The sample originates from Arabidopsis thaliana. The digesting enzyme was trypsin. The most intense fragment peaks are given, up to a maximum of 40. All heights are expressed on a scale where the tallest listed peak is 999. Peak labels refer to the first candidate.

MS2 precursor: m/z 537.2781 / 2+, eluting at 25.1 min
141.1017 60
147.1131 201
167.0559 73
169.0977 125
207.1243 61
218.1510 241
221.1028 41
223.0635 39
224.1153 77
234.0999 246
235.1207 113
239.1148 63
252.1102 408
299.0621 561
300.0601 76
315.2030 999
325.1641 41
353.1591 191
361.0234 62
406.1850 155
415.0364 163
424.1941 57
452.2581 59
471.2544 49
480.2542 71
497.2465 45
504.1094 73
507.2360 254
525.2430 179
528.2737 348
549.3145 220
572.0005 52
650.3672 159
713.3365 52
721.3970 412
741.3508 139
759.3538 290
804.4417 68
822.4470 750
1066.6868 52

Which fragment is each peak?
y3	315.2030
y8	822.4470
y7	721.3970
b3	252.1102
prec-H2O(2+)	528.2737
b8	759.3538
b6-H2O	507.2360
b3-H2O	234.0999
y2	218.1510
y5	549.3145
y1	147.1131
b4	353.1591
b6	525.2430
y6	650.3672
b5-H2O	406.1850
b8-H2O	741.3508
internal-PA	169.0977
internal-PH	235.1207
a3	224.1153
y9(2+)	480.2542
y8-H2O	804.4417
internal-HT	239.1148
internal-PH-CO	207.1243
internal-PA-CO	141.1017
y4	452.2581
b5	424.1941
y9-H2O(2+)	471.2544
a6	497.2465
a4	325.1641
internal-HT-H2O	221.1028

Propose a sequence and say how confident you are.
GGHTATPHPAK
Confidence: near certain